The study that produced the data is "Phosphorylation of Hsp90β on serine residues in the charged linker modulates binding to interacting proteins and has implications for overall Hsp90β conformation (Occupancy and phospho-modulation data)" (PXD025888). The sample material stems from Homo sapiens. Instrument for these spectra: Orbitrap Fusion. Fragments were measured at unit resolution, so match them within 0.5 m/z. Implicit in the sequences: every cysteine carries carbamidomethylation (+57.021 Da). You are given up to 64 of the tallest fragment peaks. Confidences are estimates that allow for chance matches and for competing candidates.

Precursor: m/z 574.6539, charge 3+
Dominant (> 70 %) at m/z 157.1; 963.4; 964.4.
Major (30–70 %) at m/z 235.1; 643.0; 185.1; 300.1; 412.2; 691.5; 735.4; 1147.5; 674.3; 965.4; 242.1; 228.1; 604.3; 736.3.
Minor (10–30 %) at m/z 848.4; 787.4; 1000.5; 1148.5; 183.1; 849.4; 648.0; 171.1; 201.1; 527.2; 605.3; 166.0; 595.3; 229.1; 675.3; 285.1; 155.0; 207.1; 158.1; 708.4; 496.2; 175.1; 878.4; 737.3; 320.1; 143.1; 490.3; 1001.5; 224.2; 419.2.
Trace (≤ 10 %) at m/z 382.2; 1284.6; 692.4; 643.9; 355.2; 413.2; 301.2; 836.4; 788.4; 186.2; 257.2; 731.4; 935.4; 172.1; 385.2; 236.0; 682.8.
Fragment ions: 155.0 (y1 +K(+8)); 242.1 (y2 +S); 355.2 (y3 +L); 412.2 (y4 +G); 527.2 (y5 +D); 674.3 (y6 +F); 787.4 (y7 +L); 1000.5 (y9 +NV); 1147.5 (y10 +F); 1284.6 (y11 +H); 643.0 (y11(2+)); 691.5 (y12(2+) +P); 228.1 (b3 +GAV); 836.4 (b8); 419.2 (b8(2+)); 935.4 (b9 +V); 224.2 (y2-18); 413.2 (y4 M+1); 675.3 (y6 M+1); 788.4 (y7 M+1); 1001.5 (y9 M+1); 1148.5 (y10 M+1)
Proposed sequence: GAVLPHFNVLFDGLSK(+8) - 98%
PTMs: a heavy SILAC label on K16
Formula: C75[13C]6H124N18[15N]2O21
Calculated mass: 1720.9392 Da
Error: +0.4 ppm
Organism: Homo sapiens
Stretches of unproven order: G1-V3